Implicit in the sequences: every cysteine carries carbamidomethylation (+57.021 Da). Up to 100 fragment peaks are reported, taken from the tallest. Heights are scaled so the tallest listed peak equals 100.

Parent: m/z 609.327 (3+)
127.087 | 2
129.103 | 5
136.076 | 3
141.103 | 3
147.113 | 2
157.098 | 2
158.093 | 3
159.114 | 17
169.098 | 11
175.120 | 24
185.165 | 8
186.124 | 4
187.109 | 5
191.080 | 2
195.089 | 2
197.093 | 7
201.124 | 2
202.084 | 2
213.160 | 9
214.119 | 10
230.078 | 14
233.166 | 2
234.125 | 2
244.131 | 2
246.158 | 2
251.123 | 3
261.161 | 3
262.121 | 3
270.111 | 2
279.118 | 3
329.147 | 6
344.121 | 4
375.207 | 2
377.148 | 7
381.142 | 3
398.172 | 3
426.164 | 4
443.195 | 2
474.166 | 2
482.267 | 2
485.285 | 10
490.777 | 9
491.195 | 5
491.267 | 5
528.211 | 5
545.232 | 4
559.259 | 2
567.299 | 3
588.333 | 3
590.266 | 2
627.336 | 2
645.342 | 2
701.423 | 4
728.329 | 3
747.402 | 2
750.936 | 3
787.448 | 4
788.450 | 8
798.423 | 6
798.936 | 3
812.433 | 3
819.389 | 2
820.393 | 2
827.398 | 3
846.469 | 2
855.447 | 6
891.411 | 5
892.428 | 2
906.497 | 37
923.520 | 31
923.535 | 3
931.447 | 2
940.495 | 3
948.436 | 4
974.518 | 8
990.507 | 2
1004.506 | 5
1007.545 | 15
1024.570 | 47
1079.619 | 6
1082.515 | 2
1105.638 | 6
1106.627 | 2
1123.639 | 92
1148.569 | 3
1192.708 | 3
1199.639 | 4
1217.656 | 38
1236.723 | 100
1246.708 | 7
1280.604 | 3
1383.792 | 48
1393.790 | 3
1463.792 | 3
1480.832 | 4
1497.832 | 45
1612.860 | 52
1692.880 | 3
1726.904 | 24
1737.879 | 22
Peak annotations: 1236.723 y12, 1123.639 y11, 1612.860 y15, 1383.792 y13, 1024.570 y10, 1497.832 y14, 906.497 y9-NH3, 923.520 y9, 175.120 y1, 1726.904 y16, 1007.545 y10-NH3, 230.078 int ND, 169.098 int PA, 485.285 y5, 214.119 b2, 213.160 int LV, 185.165 int LV-CO, 377.148 int DNF, 197.093 b2-NH3, 1105.638 y11-H2O, 855.447 y16-NH3 2+, 329.147 b3, 798.423 y15-NH3 2+, 186.124 a2, 426.164 b4-NH3, 344.121 int NDN, 158.093 y1-NH3, 261.161 int FL, 141.103 int PA-CO, 262.121 int NF, 201.124 int VT, 375.207 int NFL, 443.195 b4, 234.125 int NF-CO, 246.158 y2, 233.166 int FL-CO, 202.084 int ND-CO
First choice: VNDNFLVTPGQRPAAAR
Confidence in the match: high
Chemical formula: C79H128N26O24
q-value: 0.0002
Protein match: D-lactate dehydrogenase (ldhA, A0ABY3Z962)
Residues: 322-338
Measured neutral mass: 1824.959 Da
Residues whose order the peaks leave open: P9-R12, P13-A15

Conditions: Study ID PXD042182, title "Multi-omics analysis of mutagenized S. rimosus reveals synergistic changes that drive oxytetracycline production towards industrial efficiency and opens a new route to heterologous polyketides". The analysed material came from Streptomyces rimosus subsp. rimosus. Glass-bead lysis in ammonium bicarbonate, trifluoroethanol, DTT/iodoacetamide, trypsin digestion, SepPak cleanup; nanoLC C18 67 min gradient on Q Exactive Plus, data-dependent top 10 HCD; MaxQuant label-free quantification. The protease used was trypsin. Fragments with a clear isotope pattern were recalculated as singly charged ions.